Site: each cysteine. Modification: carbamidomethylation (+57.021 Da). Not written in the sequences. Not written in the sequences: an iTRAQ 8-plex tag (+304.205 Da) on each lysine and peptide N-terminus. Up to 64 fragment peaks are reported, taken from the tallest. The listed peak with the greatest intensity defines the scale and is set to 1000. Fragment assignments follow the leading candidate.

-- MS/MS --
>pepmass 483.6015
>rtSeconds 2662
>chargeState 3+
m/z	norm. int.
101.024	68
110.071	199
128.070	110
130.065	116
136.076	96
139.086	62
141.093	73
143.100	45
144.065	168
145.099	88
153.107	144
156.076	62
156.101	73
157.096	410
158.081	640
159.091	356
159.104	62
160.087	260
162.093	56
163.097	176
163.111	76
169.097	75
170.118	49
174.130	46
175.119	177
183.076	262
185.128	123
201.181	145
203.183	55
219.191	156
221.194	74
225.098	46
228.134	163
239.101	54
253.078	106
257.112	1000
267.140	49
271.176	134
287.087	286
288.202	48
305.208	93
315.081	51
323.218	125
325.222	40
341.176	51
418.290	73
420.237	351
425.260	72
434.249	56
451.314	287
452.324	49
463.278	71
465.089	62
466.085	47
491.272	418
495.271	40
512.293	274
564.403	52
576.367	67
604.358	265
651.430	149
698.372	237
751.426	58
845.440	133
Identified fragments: 175.12 [y1 +R], 288.20 [y2 +I], 425.26 [y3 +H], 512.29 [y4 +S], 698.37 [y5 +W], 845.44 [y6 +F], 420.24 [b1 +D], 491.27 [b2 +A], 604.36 [b3 +L], 751.43 [b4 +F], 271.18 [y2-NH3], 495.27 [y4-NH3], 341.18 [y5-NH3^2], 463.28 [a2], 576.37 [a3], 110.07 [Imm-H], 159.09 [Imm-W]
Possible sequences:
1. DALFWSHIR (secure)
Modifications: only the fixed ones
Formula: C61[13C]7H101N18[15N]O16
Calculated mass: 1447.7879 Da
Error: -3.6 ppm
Share of listed intensity explained: 31%
Protein: START domain-containing protein (C7M84_015312, A0A3R7LYG5)
Location: 279-287
Species: Penaeus vannamei
Observed mass: 1447.783 Da
Order not fixed by the main ion series: none

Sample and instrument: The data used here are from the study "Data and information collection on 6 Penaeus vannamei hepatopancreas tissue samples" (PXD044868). Source species: Penaeus vannamei. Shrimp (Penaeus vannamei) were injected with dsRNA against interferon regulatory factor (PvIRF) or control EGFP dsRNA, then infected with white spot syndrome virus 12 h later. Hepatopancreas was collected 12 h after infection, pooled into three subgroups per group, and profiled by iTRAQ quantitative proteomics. Sample conditions: material: hepatopancreas; treatment: white spot syndrome virus infection; time: 12 h post infection. For digestion, trypsin was used. The experiment used Q Exactive HF as its mass spectrometer.